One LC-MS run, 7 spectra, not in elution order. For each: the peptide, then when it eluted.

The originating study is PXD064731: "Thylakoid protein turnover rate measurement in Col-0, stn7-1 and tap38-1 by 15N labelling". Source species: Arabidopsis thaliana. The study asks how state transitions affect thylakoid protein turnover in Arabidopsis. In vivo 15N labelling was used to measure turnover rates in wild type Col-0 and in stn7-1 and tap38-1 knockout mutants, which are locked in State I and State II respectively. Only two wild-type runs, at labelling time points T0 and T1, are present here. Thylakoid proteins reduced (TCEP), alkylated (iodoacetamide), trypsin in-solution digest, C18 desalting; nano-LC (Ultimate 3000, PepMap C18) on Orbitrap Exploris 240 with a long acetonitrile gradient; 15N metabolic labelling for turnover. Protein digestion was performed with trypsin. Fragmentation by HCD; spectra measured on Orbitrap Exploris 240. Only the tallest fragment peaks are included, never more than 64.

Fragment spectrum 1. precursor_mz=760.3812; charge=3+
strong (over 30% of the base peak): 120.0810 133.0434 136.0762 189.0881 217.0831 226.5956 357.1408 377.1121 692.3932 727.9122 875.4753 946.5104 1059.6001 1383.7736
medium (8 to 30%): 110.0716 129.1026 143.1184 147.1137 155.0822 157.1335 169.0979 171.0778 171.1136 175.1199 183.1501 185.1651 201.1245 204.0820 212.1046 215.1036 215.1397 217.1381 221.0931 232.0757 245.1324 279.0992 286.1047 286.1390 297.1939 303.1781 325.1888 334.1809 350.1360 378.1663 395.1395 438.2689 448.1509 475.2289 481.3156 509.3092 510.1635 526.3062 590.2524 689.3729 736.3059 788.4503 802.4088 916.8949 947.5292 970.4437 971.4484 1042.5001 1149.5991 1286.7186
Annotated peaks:
175.1199	y_1
526.3062	y_4
689.3729	y_5
788.4503	y_6
875.4753	y_7
946.5104	y_8
1059.6001	y_9
1286.7186	y_12
1383.7736	y_13
692.3932	y_13^2
727.9122	y_14^2
217.0831	b_2
377.1121	b_3
448.1509	b_4
189.0881	a_2
143.1184	int. VA-CO
155.0822	int. PG
169.0979	int. AP
171.1136	int. VA
204.0820	int. C[Carbamidomethyl]A-CO
212.1046	int. PGG
215.1036	int. DV
215.1397	int. LT
232.0757	int. C[Carbamidomethyl]A
279.0992	int. YD
286.1390	int. DVA
325.1888	int. VAPG
350.1360	int. AYD
378.1663	int. YDV
395.1395	int. C[Carbamidomethyl]AY
438.2689	int. PGGLL
509.3092	int. PGGLLA
510.1635	int. C[Carbamidomethyl]AYD
110.0716	immonium H
133.0434	immonium C(cam)
136.0762	immonium Y
Assignment: SQ[Deamidated]C[Carbamidomethyl]AYDVAPGGLLASVYHLTR (confidence 0.98)
Elution time: 65.6 minutes

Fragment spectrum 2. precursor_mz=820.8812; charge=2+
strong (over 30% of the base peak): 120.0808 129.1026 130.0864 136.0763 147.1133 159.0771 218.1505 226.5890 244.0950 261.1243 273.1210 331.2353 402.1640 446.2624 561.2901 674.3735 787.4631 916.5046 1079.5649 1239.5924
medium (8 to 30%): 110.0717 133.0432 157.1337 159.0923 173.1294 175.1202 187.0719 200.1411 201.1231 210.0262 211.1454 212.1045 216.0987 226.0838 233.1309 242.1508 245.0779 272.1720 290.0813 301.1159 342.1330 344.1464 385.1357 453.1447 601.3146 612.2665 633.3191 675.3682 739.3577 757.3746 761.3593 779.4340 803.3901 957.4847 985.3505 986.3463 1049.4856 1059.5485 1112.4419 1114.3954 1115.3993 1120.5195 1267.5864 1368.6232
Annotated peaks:
147.1133	y_1
218.1505	y_2
331.2353	y_3
446.2624	y_4
561.2901	y_5
674.3735	y_6
787.4631	y_7
916.5046	y_8
1079.5649	y_9
1239.5924	y_10
159.0771	b_2
273.1210	b_3
402.1640	b_4
129.1026	y_1-H2O
130.0864	y_1-NH3
200.1411	y_2-H2O
201.1231	y_2-NH3
385.1357	b_4-NH3
216.0987	int. NE-CO
226.0838	int. NE-H2O
244.0950	int. NE
290.0813	int. EC[Carbamidomethyl]
301.1159	int. GNE
344.1464	int. LN[Deamidated]D
453.1447	int. EC[Carbamidomethyl]Y
133.0432	immonium C(cam)
136.0763	immonium Y
Assignment: TGNEC[Carbamidomethyl]YELLN[Deamidated]DLAK (confidence 0.99)
Elution time: 43.7 minutes

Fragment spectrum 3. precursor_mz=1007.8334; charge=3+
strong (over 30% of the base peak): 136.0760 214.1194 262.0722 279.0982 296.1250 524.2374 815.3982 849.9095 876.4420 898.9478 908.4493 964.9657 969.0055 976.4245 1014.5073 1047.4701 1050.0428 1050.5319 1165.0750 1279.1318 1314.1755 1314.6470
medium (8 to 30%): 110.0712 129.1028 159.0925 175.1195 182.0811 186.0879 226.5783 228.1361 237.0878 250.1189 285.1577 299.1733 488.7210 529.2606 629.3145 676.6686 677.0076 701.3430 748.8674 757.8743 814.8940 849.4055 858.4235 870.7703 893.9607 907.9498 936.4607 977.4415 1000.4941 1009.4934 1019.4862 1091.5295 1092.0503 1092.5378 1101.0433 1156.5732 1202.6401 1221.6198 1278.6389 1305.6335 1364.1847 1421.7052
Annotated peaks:
182.0811	y_1
296.1250	y_2
1092.0503	y_22^2
976.4245	b_8
488.7210	b_8^2
1047.4701	b_9
524.2374	b_9^2
629.3145	b_11^2
1314.6470	b_12
701.3430	b_13^2
757.8743	b_14^2
814.8940	b_15^2
858.4235	b_16^2
907.9498	b_17^2
936.4607	b_18^2
964.9657	b_19^2
1014.5073	b_20^2
1165.0750	b_23^2
1221.6198	b_24^2
1278.6389	b_25^2
279.0982	y_2-NH3
977.4415	y_9-NH3
748.8674	b_14-H2O^2
849.4055	b_16-H2O^2
849.9095	b_16-NH3^2
898.9478	b_17-H2O^2
1091.5295	b_22-H2O^2
1156.5732	b_23-NH3^2
1305.6335	b_26-NH3^2
186.0879	int. NA
214.1194	int. VN
228.1361	int. LN
285.1577	int. NAV
299.1733	int. INA
110.0712	immonium H
136.0760	immonium Y
908.4493	b_17^2 13C
1279.1318	b_25^2 13C
Assignment: RSAEYMTHAPLGSLNSVGGVATEINAVNY (confidence 0.99)
Elution time: 58.7 minutes

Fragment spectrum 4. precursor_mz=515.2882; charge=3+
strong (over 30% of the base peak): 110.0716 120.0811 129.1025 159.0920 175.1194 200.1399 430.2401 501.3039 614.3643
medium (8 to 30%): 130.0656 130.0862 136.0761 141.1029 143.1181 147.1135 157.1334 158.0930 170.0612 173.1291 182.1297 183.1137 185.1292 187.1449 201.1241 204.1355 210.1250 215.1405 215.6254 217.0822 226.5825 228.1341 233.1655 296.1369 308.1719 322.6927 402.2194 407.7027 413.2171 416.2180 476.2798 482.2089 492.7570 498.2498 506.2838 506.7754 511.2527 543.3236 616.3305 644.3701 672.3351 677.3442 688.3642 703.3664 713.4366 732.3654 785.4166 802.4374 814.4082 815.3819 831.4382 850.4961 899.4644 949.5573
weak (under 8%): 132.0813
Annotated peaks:
175.1194	y_1
430.2401	y_4
215.6254	y_4^2
543.3236	y_5
614.3643	y_6
713.4366	y_7
850.4961	y_8
949.5573	y_9
482.2089	b_4
831.4382	b_7
416.2180	b_7^2
158.0930	y_1-NH3
413.2171	y_4-NH3
296.1369	int. TGH
308.1719	int. GHL
110.0716	immonium H
159.0920	immonium W
Assignment: WTGHLVHVAIPASR (confidence 0.99)
Elution time: 29.4 minutes

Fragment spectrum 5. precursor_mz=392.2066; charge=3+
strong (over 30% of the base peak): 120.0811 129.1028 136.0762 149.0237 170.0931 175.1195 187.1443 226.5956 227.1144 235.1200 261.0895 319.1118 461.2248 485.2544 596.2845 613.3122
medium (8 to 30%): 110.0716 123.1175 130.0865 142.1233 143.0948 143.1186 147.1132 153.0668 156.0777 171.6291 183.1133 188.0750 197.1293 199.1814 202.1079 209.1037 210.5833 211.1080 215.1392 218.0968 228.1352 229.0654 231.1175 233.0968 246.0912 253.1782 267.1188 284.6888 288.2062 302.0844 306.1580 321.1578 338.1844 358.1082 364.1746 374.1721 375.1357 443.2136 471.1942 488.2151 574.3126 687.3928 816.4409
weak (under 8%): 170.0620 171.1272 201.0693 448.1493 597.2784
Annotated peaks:
156.0777	y_1
227.1144	y_2
364.1746	y_3
461.2248	y_4
231.1175	y_4^2
574.3126	y_5
687.3928	y_6
816.4409	y_7
228.1352	b_2
488.2151	b_4
209.1037	y_2-H2O
443.2136	y_4-H2O
211.1080	b_2-NH3
471.1942	b_4-NH3
306.1580	int. PHA
375.1357	int. NME
110.0716	immonium H
Assignment: INMELLPHAH (confidence 0.99)
Elution time: 33.5 minutes

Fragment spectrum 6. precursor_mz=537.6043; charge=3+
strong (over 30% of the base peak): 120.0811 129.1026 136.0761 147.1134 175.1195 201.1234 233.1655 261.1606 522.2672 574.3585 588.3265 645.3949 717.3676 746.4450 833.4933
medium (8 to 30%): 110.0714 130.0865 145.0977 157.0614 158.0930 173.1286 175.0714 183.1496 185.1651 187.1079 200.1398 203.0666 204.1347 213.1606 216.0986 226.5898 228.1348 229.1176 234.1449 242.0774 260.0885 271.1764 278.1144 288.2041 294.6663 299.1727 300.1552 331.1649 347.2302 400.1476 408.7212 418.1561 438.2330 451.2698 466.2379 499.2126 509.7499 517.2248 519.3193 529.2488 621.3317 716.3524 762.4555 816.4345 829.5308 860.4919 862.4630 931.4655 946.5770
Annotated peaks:
147.1134	y_1
234.1449	y_2
347.2302	y_3
574.3585	y_6
645.3949	y_7
746.4450	y_8
203.0666	b_2
418.1561	b_4
517.2248	b_5
129.1026	y_1-H2O
130.0865	y_1-NH3
588.3265	y_12-H2O^2
400.1476	b_4-H2O
499.2126	b_5-H2O
175.0714	a_2
228.1348	int. GGI
299.1727	int. AGGI
136.0761	immonium Y
Assignment: SN[Deamidated]NTVYNATAGGIISK (confidence 0.95)
Elution time: 34.9 minutes

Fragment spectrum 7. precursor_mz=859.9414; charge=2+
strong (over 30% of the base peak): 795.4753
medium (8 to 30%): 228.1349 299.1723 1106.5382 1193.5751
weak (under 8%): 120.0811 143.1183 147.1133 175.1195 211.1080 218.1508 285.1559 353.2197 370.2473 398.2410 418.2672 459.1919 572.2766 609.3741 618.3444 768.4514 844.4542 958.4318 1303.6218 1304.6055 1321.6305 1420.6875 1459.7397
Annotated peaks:
147.1133	y_1
218.1508	y_2
418.2672	y_4
618.3444	y_6
1106.5382	y_10
1193.5751	y_11
1321.6305	y_12
1420.6875	y_13
228.1349	b_2
299.1723	b_3
398.2410	b_4
1303.6218	y_12-H2O
1304.6055	y_12-NH3
211.1080	b_2-NH3
370.2473	a_4
285.1559	int. NAV
120.0811	immonium F
Assignment: LNAVQSPFQ[Deamidated]DAESIAK (confidence 0.90)
Elution time: 48.8 minutes